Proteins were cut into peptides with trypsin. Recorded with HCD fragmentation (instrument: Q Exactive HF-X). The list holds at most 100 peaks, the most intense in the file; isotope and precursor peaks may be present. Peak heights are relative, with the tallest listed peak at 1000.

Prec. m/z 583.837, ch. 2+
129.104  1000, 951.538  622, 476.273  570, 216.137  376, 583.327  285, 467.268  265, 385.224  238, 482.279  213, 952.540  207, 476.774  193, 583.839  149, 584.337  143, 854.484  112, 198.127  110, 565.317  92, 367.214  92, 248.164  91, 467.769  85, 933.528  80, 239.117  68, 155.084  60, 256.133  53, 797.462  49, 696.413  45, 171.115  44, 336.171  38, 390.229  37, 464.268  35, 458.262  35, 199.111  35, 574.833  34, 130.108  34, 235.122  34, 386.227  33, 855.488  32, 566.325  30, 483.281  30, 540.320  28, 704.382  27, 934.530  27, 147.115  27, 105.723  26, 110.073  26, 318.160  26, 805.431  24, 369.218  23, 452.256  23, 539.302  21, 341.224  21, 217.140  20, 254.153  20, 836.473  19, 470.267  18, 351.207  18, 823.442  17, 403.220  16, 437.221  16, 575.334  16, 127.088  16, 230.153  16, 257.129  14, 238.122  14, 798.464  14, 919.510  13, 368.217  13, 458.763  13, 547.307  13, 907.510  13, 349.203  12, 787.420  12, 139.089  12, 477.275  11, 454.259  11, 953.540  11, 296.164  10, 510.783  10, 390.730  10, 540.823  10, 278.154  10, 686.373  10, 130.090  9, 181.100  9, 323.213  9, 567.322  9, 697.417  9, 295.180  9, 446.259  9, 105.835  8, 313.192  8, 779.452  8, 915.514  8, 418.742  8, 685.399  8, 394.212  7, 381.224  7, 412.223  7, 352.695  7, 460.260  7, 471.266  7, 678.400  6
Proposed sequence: SKPGTITPHTK (confidence 99%)
Calculated mass: 1165.6455 Da
Matched intensity: 88%
Bond coverage: 9 of 10
Protein match: Elongation factor Tu (tuf, A0A2R7ZTT3)
Measured neutral mass: 1165.659 Da
Cleavage: one end was not made by the enzyme
Residues whose order the peaks leave open: I6-T7
Peaks accounted for:
129.104	y1-H2O
951.538	y9
476.273	y9++
216.137	b2
467.268	y9-H2O++
385.224	y3
482.279	y4
952.540	y9 13C
476.774	y9++ 13C
583.839	precursor++
584.337	precursor++ 13C
854.484	y8
198.127	b2-H2O
565.317	y5-H2O
367.214	y3-H2O
248.164	y2
467.769	y9-H2O++ 13C
933.528	y9-H2O
239.117	int. HT
155.084	int. PG
256.133	int. PGT
797.462	y7
696.413	y6
336.171	int. TPH
390.229	y7-H2O++
464.268	y4-H2O
199.111	b2-NH3
574.833	precursor-H2O++
130.108	y1-H2O 13C
235.122	int. PH
386.227	y3 13C
855.488	y8 13C
566.325	y5-H2O 13C
483.281	y4 13C
540.320	y10++
934.530	y9-H2O 13C
147.115	y1
110.073	imm. H
318.160	int. TPH-H2O
369.218	int. PGTI
217.140	b2 13C
836.473	y8-H2O
470.267	int. PGTIT
437.221	int. TPHT
575.334	precursor-H2O++ 13C
127.088	int. PG-CO
230.153	y2-H2O
238.122	int. PGT-H2O
798.464	y7 13C
919.510	b9
368.217	y3-H2O 13C
477.275	y9++ 13C2
953.540	y9 13C2
296.164	b3-NH3
510.783	b10++
390.730	y7-H2O++ 13C
540.823	y10++ 13C
130.090	y1-NH3
567.322	int. PGTITP
697.417	y6 13C
295.180	b3-H2O
313.192	b3
779.452	y7-H2O
418.742	y8-H2O++
685.399	b7
460.260	b9++
678.400	y6-H2O